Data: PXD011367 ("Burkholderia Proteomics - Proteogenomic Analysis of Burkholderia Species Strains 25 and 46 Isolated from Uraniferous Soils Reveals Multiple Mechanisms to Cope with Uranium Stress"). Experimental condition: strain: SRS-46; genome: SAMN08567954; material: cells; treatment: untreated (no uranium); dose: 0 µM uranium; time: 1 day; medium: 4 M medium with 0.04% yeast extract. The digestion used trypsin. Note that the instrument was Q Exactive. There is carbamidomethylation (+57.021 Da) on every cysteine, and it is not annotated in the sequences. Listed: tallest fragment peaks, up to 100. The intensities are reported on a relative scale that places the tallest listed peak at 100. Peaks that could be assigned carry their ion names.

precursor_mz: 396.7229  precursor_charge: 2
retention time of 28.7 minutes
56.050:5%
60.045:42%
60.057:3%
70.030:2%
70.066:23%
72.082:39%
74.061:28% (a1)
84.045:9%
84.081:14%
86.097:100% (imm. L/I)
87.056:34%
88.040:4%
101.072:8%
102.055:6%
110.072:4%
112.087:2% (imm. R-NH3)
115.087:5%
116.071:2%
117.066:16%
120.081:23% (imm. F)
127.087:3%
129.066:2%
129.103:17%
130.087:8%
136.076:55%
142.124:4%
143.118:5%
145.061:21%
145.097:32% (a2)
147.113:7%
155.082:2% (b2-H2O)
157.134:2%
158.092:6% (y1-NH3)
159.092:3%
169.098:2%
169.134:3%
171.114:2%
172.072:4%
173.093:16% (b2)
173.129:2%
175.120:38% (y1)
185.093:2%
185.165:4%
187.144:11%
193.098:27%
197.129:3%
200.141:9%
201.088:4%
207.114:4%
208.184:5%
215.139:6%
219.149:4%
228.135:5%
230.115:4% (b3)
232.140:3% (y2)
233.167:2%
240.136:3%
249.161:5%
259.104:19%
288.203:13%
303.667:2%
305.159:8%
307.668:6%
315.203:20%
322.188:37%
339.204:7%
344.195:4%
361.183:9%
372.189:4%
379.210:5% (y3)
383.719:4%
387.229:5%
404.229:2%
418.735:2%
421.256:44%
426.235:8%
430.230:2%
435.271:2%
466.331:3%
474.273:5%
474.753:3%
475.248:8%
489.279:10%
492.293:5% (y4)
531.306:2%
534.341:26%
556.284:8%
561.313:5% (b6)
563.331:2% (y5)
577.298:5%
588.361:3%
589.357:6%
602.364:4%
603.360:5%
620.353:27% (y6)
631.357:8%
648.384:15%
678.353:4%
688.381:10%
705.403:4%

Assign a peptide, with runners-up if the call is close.
TAGALFGR - 0.99

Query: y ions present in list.
y1, y2, y3, y4, y5 and y6.